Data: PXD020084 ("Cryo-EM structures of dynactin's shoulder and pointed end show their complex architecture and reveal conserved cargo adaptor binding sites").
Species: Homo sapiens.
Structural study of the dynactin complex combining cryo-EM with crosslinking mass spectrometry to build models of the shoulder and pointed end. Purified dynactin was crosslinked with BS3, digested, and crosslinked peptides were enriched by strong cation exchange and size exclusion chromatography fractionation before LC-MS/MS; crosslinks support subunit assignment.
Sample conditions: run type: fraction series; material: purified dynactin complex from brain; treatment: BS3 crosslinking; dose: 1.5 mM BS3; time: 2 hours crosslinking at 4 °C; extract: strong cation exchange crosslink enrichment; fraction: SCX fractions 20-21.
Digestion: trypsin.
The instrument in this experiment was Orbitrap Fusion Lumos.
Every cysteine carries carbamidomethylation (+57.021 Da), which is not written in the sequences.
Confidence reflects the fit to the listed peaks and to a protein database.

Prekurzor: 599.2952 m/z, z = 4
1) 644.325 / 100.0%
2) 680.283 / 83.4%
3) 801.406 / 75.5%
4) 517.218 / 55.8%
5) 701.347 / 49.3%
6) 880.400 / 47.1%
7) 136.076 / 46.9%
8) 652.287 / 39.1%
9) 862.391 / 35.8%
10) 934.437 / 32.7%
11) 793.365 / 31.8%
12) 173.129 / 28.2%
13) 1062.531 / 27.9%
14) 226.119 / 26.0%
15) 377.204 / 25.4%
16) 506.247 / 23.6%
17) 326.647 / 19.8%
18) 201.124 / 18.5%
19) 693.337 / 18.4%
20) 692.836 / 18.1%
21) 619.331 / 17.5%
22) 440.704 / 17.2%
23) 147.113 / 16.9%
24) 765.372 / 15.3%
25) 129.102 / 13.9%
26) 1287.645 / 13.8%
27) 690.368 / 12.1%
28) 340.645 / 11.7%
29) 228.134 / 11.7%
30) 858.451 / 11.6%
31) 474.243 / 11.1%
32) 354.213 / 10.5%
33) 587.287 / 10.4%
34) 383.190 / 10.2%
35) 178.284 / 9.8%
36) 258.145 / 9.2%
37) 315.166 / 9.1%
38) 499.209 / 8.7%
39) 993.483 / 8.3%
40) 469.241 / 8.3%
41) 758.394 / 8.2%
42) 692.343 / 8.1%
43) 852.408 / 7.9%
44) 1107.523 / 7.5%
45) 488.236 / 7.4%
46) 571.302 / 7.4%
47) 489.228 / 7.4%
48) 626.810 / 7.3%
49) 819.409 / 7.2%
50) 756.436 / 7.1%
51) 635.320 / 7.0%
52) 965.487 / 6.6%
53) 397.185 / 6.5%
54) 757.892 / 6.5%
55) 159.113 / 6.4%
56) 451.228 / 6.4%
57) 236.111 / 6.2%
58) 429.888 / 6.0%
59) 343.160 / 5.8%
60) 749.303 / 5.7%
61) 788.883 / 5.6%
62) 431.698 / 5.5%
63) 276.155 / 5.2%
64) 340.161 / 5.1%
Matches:
1. ERACYLSINPQKDEALETEK (prob. 99%)
Chemical formula: C101H164N28O37S
Calculated monoisotopic mass: 2393.1533 Da
Error: -0.7 ppm
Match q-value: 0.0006
From protein: Beta-centractin (ACTR1B, P42025)
Location: 219-238
Measured neutral mass: 2393.152 Da
Stretches of unproven order: E1-C4, P10-Q11
Peak identities:
1) 644.325 / 100.0% <y11²⁺>
2) 680.283 / 83.4% <b5>
3) 801.406 / 75.5% <y14²⁺>
4) 517.218 / 55.8% <b4>
5) 701.347 / 49.3% <y12²⁺>
6) 880.400 / 47.1% <b7>
7) 136.076 / 46.9% <immonium Y>
8) 652.287 / 39.1% <a5>
9) 862.391 / 35.8% <b7-H2O>
10) 934.437 / 32.7% <y8>
11) 793.365 / 31.8% <b6>
12) 173.129 / 28.2% <internal LS-CO>
13) 1062.531 / 27.9% <y9>
14) 226.119 / 26.0% <internal PQ>
15) 377.204 / 25.4% <y3>
16) 506.247 / 23.6% <y4>
17) 326.647 / 19.8% <?>
18) 201.124 / 18.5% <internal LS>
19) 693.337 / 18.4% <y12-NH3²⁺ isotope>
20) 692.836 / 18.1% <y12-NH3²⁺>
21) 619.331 / 17.5% <y5>
22) 440.704 / 17.2% <b7²⁺>
23) 147.113 / 16.9% <y1>
24) 765.372 / 15.3% <a6>
25) 129.102 / 13.9% <y1-H2O>
26) 1287.645 / 13.8% <y11>
27) 690.368 / 12.1% <y6>
28) 340.645 / 11.7% <b5²⁺>
29) 228.134 / 11.7% <internal IN>
30) 858.451 / 11.6% <?>
31) 474.243 / 11.1% <?>
32) 354.213 / 10.5% <internal PQK>
33) 587.287 / 10.4% <y10-NH3²⁺>
34) 383.190 / 10.2% <?>
35) 178.284 / 9.8% <?>
36) 258.145 / 9.2% <y2-H2O>
37) 315.166 / 9.1% <internal SIN>
38) 499.209 / 8.7% <b4-H2O>
39) 993.483 / 8.3% <b8>
40) 469.241 / 8.3% <internal PQKD>
41) 758.394 / 8.2% <y13²⁺ isotope>
42) 692.343 / 8.1% <y12-H2O²⁺>
43) 852.408 / 7.9% <a7>
44) 1107.523 / 7.5% <b9>
45) 488.236 / 7.4% <y4-H2O>
46) 571.302 / 7.4% <?>
47) 489.228 / 7.4% <a4>
48) 626.810 / 7.3% <?>
49) 819.409 / 7.2% <y7>
50) 756.436 / 7.1% <?>
51) 635.320 / 7.0% <y11-H2O²⁺>
52) 965.487 / 6.6% <a8>
53) 397.185 / 6.5% <b6²⁺>
54) 757.892 / 6.5% <y13²⁺>
55) 159.113 / 6.4% <?>
56) 451.228 / 6.4% <?>
57) 236.111 / 6.2% <?>
58) 429.888 / 6.0% <y11³⁺>
59) 343.160 / 5.8% <?>
60) 749.303 / 5.7% <?>
61) 788.883 / 5.6% <?>
62) 431.698 / 5.5% <b7-H2O²⁺>
63) 276.155 / 5.2% <y2>
64) 340.161 / 5.1% <b3-NH3>